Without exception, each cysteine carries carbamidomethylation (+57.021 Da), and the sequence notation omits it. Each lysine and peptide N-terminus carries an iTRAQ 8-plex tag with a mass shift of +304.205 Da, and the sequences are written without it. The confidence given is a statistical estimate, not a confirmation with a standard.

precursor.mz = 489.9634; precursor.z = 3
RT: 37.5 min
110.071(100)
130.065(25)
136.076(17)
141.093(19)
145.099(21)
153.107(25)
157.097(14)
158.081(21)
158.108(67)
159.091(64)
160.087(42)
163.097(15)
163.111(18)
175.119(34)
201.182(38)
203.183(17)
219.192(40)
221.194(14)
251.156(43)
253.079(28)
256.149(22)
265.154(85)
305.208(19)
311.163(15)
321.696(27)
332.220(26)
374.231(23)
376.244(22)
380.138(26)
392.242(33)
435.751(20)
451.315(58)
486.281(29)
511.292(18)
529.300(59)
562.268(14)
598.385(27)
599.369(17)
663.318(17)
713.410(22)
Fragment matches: 451.315 [y1 +K], 598.385 [y2 +F], 713.410 [y3 +D], 392.242 [b1 +S], 529.300 [b2 +H], 265.154 [b2(2+)], 321.696 [b3(2+) +L], 435.751 [b5(2+) +LD], 511.292 [b2-H2O], 256.149 [b2-H2O(2+)], 110.071 [H immonium]
Possible sequences: {"SHLLDFK": 0.99}
Modified residues: only the fixed ones | Formula: C54[13C]14H110N16[15N]2O17 | Precursor error: -1.6 ppm | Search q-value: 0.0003 | Source protein: non-specific serine/threonine protein kinase (A0A0F6TN48) | Position in protein: 471-477 | Organism: Penaeus vannamei | Neutral mass: 1466.868 Da | Residues the ladder does not order: none

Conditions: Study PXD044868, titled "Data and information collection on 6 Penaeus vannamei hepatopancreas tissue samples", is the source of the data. Biological source: Penaeus vannamei. Sample details: material: hepatopancreas; treatment: white spot syndrome virus infection; time: 12 h post infection. The proteins were cleaved with trypsin. Source instrument: Q Exactive HF.